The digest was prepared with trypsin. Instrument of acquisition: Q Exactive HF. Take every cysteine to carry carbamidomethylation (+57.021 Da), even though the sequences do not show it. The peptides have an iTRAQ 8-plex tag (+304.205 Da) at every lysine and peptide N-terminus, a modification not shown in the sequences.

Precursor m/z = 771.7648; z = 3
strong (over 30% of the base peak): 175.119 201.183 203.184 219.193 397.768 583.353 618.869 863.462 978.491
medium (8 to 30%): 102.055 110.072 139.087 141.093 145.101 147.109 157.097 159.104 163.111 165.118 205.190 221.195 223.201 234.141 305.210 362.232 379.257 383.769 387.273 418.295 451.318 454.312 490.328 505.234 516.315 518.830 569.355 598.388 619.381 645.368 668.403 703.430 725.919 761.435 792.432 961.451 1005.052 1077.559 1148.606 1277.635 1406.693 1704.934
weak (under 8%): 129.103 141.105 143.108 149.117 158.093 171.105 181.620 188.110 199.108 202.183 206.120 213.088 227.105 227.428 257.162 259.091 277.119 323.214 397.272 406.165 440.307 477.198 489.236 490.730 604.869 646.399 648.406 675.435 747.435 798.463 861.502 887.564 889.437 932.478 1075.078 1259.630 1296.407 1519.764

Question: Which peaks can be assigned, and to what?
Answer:
y1	175.119
y3	387.273
y4	516.315
y5	645.368
y6	792.432
y7	863.462
y8	978.491
y9	1077.559
y10	1148.606
y11	1277.635
y12	1406.693
y13	1519.764
b1	362.232
b2++	397.768
b3++	454.312
b4++	518.830
b5++	583.353
b6++	618.869
b7++	668.403
b8++	725.919
b9++	761.435
y1-NH3	158.093
y2-NH3	257.162
y8-NH3	961.451
y11-H2O	1259.630
internal EE	259.091
internal FE	277.119
internal AFEE	477.198
internal KIE	675.435
Imm-E	102.055
tag ion	305.210

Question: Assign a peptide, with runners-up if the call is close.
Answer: GKIEEAVN(+0.98)AFEELVR
Reliability: 0.99